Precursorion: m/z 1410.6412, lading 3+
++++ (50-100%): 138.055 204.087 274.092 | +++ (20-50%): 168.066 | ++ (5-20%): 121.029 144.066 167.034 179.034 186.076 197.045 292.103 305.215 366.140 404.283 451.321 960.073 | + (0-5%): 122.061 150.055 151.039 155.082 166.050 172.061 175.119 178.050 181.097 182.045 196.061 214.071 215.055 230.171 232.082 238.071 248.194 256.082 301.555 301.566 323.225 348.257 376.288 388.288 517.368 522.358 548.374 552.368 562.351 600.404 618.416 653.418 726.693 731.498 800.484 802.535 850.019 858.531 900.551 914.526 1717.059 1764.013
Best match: (tmtpro)-VLTLANFTTK(tmtpro) carrying about 2513 Da of N-glycan of unsettled composition, taking the precursor as the M+1 isotope peak (prob. 90%)
Neutral mass: 4228.902 Da
Annotated peaks: HexNAc fragment oxonium 138.06; HexNAc oxonium 204.09; NeuAc-H2O oxonium 274.09; HexNAc-2H2O oxonium 168.07; HexNAc-H2O oxonium 186.08; HexHexNAc oxonium 366.14; NeuAc oxonium 292.10; y1 451.32; HexNAc fragment oxonium 144.07; Y1++ 960.07; whole tag 305.22; b1 404.28; Y0++ 858.53; b2 517.37; b3 618.42; a1 376.29; y2 552.37; y3 653.42; b4 731.50; b3-H2O 600.40; b5 802.54; y4 800.48; y5 914.53

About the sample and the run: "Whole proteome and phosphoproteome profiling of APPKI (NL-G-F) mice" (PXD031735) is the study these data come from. Sample: Mus musculus. Experimental condition: material: brain. The protease used was trypsin. The mass spectrometer used was Q Exactive HF, with HCD as the fragmentation method.